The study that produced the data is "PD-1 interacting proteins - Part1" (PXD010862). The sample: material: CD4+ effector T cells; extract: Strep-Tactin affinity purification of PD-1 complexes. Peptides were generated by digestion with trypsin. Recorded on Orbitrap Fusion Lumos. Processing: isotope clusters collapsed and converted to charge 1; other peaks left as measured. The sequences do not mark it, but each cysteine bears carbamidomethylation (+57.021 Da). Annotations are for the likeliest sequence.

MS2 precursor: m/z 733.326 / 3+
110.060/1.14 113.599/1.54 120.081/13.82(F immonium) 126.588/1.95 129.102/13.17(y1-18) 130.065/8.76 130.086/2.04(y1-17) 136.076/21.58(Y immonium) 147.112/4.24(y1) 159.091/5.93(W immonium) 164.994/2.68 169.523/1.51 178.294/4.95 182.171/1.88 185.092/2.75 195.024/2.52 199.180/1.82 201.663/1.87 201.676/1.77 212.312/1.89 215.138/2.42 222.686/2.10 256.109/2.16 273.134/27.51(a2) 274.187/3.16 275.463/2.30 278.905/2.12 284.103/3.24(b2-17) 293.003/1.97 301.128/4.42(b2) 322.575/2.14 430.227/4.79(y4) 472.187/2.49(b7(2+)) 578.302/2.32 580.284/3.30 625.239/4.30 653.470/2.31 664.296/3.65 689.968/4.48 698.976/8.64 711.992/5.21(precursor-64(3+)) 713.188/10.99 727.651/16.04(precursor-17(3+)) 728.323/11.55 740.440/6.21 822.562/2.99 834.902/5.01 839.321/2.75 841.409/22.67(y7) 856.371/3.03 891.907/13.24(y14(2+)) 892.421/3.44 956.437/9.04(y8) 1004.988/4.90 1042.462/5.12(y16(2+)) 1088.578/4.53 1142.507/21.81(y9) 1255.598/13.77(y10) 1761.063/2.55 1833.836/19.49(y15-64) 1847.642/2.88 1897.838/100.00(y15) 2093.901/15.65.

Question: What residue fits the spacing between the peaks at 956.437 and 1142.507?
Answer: gap=186.070; residue=tryptophan (W); residue mass=186.079

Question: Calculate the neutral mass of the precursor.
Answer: 2196.956 Da, which is the difference m/z − 1.00728 multiplied by 3.

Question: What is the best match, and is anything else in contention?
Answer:
* NWDDM[+15.9949]KHLWDYTFGPEK: 98%

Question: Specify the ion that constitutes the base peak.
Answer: What appears at m/z 1897.838 is y15, namely the last 15 residues (DDMKHLWDYTFGPEK), charge 1+.

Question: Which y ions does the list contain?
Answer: y1, y4, y7, y8, y9, y10, y14, y15 and y16.

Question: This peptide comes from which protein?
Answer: Actin-related protein 2 (Actr2, P61161), residues 81 to 97 (shared; other genes: 1).